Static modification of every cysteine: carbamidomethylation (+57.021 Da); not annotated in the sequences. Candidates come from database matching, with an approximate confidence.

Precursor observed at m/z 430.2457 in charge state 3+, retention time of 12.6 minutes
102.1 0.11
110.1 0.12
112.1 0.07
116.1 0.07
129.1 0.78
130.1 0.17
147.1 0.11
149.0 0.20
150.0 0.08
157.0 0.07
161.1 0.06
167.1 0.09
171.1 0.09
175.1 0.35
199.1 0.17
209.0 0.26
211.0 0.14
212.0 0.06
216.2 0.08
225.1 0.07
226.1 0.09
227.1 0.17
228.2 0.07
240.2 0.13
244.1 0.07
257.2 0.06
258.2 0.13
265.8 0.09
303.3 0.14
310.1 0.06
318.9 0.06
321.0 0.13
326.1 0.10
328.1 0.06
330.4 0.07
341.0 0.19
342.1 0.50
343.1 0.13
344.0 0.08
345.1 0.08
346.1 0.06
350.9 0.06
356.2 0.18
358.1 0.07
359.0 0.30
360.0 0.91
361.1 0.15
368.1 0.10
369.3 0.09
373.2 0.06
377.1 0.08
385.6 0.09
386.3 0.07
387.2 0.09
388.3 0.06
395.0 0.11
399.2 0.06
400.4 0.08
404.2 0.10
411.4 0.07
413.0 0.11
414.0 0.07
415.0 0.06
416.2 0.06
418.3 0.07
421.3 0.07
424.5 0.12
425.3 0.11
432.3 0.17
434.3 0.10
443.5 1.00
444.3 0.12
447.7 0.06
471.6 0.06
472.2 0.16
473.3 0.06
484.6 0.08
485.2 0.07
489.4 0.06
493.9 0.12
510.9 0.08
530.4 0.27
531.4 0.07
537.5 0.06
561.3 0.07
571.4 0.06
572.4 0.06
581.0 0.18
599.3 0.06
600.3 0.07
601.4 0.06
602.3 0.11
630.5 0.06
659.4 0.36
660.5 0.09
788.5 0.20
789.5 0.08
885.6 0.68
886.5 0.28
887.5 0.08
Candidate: QSVSNLEKKQK
Probability: 0.95
Mods: none; Calculated monoisotopic mass: 1287.7147 Da; Share of listed intensity explained: 18%; Cleavages seen: 5 of 10; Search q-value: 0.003; Protein: Myosin-9 (Myh9, Q8VDD5); Position in protein: 1434-1444
Annotated peaks:
ion	m/z
b8++	443.5
y1-H2O	129.1
y10++	581.0
b2-NH3	199.1
precursor-H2O+++	424.5
y1	147.1
y6++	387.2
b2	216.2
y9++	537.5

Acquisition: Sample: Mus musculus. Peptides were produced with trypsin as the protease. Fragment masses are of low resolution, good to about 0.5 m/z.